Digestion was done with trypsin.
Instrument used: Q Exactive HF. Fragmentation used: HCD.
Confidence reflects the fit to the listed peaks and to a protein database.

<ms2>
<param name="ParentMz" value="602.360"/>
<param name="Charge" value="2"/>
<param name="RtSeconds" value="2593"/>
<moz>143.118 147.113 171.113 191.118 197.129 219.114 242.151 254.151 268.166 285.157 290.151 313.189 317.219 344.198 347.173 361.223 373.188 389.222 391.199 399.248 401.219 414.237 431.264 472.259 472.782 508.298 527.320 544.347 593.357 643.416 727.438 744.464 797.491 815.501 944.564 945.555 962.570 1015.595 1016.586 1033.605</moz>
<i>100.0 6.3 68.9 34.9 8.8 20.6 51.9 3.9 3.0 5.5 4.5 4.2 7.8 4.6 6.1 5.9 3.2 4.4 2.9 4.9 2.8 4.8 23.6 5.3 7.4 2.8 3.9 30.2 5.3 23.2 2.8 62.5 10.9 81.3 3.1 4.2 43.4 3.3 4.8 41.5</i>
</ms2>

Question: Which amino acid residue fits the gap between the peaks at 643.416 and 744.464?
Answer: The match is threonine (T): gap 101.048, residue mass 101.048.

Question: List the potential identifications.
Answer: GIAFATVINGLK
Confidence in the match: very strong

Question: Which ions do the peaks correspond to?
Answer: 143.118: a2, 147.113: y1, 171.113: b2, 191.118: AF-CO internal, 219.114: AF internal, 242.151: b3, 285.157: ING internal, 290.151: AFA internal, 317.219: y3, 361.223: a4, 389.222: b4, 391.199: AFAT internal, 399.248: y8-H2O^2, 414.237: y4-NH3, 431.264: y4, 472.782: y9-H2O^2, 508.298: y10-H2O^2, 527.320: y5-NH3, 544.347: y5, 593.357: p-H2O^2, 643.416: y6, 727.438: y7-NH3, 744.464: y7, 797.491: y8-H2O, 815.501: y8, 944.564: y9-H2O, 962.570: y9, 1015.595: y10-H2O, 1016.586: y10-NH3, 1033.605: y10

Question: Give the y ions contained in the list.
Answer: y1, y3, y4, y5, y6, y7, y8, y9 and y10.

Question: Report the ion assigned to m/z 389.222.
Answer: m/z 389.222 is assigned as b4, that is, the first 4 residues (GIAF), charge 1+.

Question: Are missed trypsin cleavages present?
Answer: There are none.